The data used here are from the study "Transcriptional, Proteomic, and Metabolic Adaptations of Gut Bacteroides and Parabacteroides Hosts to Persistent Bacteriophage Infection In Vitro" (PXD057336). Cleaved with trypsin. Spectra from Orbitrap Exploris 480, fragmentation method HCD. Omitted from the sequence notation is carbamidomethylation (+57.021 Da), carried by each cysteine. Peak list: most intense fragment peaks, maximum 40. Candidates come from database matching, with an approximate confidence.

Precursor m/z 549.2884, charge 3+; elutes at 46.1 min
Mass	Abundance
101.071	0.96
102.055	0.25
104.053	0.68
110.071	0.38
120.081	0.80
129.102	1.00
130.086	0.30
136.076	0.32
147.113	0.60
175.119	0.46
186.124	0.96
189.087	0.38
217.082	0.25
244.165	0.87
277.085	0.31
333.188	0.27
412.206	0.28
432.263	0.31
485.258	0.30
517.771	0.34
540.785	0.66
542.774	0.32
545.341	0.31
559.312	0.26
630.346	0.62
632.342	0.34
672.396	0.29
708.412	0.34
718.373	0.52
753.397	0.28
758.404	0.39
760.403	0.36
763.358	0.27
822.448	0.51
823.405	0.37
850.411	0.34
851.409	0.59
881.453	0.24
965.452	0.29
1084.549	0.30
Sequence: KVQEFQQQADSLPK (99%)
PTMs: none
Mass error: -2.3 ppm
Measured neutral mass: 1644.843 Da
Order not shown by the fragments: K1-F5, D10-L12
Fragment assignments: 101.07 (immonium Q), 102.06 (immonium E), 120.08 (immonium F), 129.10 (y1-H2O), 130.09 (y1-NH3), 147.11 (y1), 244.17 (y2), 559.31 (y5), 630.35 (y6), 632.34 (b5), 758.40 (y7), 760.40 (b6)